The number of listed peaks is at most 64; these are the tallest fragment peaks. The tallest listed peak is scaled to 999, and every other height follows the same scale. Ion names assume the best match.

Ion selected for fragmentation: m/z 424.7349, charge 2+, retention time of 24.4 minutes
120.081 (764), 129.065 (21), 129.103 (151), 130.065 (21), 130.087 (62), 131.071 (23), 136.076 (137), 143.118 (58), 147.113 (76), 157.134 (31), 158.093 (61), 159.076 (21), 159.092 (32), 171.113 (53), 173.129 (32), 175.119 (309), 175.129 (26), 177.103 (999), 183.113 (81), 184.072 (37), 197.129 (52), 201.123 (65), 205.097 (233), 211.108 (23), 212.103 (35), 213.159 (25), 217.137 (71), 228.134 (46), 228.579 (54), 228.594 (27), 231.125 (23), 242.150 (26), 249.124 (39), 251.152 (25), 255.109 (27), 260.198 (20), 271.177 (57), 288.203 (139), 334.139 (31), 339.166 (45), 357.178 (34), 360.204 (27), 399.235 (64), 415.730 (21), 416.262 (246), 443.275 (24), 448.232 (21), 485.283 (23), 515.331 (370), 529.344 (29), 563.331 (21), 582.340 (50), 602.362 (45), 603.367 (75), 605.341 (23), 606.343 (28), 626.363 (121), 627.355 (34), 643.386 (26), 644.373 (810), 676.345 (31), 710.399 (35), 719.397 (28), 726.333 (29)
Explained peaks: y1 = 175.119; y2 = 288.203; y3 = 416.262; y4 = 515.331; y5 = 644.373; b2 = 205.097; b3 = 334.139; y1-NH3 = 158.093; y2-NH3 = 271.177; y3-NH3 = 399.235; y5-H2O = 626.363; a2 = 177.103; precursor-H2O 2+ = 415.730; internal VQ = 228.134; internal QL = 242.150; internal EVQ-H2O = 339.166; internal EVQ = 357.178; immonium F = 120.081
Suggested sequence: GFEVQLR (confident, 99%)
PTMs: none
Elemental formula: C38H61N11O11
Calculated monoisotopic mass: 847.4552 Da
Bond coverage: 5 of 6
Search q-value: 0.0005
Protein's organism: Homo sapiens

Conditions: The biological source of the sample is Homo sapiens. Sample details: material: stress granule immunoprecipitate; genotype: FUS wild type; treatment: anti-GFP pull-down (GFP-G3BP1); stress: sodium arsenite 0.5 mM. The enzyme used for digestion was trypsin. These are HCD spectra acquired on Orbitrap Exploris 480.